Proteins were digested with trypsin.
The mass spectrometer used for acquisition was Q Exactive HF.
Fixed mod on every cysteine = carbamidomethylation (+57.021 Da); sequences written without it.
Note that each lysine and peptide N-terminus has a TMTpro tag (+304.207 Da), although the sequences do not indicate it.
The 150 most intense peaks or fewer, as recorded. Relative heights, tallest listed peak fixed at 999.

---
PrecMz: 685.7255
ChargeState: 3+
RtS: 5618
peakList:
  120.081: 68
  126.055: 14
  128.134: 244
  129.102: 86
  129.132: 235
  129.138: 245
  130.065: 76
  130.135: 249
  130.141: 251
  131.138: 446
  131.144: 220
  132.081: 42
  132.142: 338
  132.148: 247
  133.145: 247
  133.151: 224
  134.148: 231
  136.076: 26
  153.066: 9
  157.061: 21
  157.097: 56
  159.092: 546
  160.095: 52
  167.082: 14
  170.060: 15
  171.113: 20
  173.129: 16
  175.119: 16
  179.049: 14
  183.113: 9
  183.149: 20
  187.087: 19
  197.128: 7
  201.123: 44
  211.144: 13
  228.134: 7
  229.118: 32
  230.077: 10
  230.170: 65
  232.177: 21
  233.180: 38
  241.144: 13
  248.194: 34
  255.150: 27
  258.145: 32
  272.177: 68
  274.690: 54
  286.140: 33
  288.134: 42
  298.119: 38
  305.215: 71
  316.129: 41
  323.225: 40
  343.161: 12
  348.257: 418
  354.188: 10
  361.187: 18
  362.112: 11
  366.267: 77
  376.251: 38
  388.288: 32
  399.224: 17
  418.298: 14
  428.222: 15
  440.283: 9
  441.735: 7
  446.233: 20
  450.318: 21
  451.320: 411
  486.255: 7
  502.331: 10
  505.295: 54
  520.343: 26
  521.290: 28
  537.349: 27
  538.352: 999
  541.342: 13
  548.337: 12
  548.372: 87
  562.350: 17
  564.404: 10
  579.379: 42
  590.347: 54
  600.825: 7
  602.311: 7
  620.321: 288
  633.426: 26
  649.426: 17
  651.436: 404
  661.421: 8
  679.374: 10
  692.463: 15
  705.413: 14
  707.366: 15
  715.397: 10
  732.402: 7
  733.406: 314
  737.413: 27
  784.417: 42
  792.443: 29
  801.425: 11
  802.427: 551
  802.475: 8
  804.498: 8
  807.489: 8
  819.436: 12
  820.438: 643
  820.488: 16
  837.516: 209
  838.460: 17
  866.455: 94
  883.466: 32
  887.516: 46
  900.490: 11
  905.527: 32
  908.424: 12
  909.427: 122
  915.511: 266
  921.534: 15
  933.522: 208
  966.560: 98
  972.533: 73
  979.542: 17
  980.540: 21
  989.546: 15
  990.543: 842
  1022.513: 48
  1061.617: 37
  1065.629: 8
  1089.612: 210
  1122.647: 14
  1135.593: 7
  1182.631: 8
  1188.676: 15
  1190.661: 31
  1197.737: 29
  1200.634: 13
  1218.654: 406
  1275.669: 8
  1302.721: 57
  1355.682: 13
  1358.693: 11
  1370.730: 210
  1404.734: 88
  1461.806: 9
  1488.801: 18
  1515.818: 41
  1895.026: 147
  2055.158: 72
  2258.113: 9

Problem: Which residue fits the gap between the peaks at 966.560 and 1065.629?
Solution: The distance between the peaks is 99.069, which fits the residue mass of valine (V), 99.068.

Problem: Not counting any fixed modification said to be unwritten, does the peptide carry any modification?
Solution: No reportable modification.

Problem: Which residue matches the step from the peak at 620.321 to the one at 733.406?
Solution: The spacing of 113.085 matches leucine or isoleucine (L/I), whose residue mass is 113.084.

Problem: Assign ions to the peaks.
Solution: 451.320 is y1 +K | 538.352 is y2 +S | 651.436 is y3 +L | 837.516 is y4 +W | 966.560 is y5 +E | 1065.629 is y6 +V | 1122.647 is y7 +G | 376.251 is b1 +A | 505.295 is b2 +E | 620.321 is b3 +D | 733.406 is b4 +L | 820.438 is b5 +S | 933.522 is b6 +L | 990.543 is b7 +G | 1089.612 is b8 +V | 1218.654 is b9 +E | 1404.734 is b10 +W | 520.343 is y2-H2O | 633.426 is y3-H2O | 820.488 is y4-NH3 | 602.311 is b3-H2O | 715.397 is b4-H2O | 802.427 is b5-H2O | 915.511 is b6-H2O | 972.533 is b7-H2O | 1200.634 is b9-H2O | 348.257 is a1 | 705.413 is a4 | 792.443 is a5 | 905.527 is a6 | 1061.617 is a8 | 1190.661 is a9 | 2055.158 is parent | 129.102 is int GV-CO | 157.097 is int GV | 171.113 is int LG | 173.129 is int LS-CO | 183.113 is int LS-H2O | 201.123 is int LS | 229.118 is int DL | 258.145 is int SLG | 286.140 is int GVE | 288.134 is int EW-CO | 298.119 is int EW-H2O | 316.129 is int EW | 399.224 is int LGVE | 159.092 is imm(W) | 305.215 is tag ion | 128.134 is reporter | 129.132 is reporter | 129.138 is reporter | 130.135 is reporter | 130.141 is reporter | 131.138 is reporter | 131.144 is reporter | 132.142 is reporter | 132.148 is reporter | 133.145 is reporter | 133.151 is reporter | 134.148 is reporter | 160.095 is imm(W) isotope

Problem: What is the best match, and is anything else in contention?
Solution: AEDLSLGVEWLSK
P(correct): 0.99

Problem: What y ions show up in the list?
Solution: y1, y2, y3, y4, y5, y6 and y7.

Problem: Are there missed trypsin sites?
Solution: No.

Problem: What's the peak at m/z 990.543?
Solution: m/z 990.543 corresponds to b7, i.e. the first 7 residues (AEDLSLG), charge 1+.

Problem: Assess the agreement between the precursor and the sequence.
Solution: That is an error of +0.1 ppm, since the calculated m/z is 685.7254.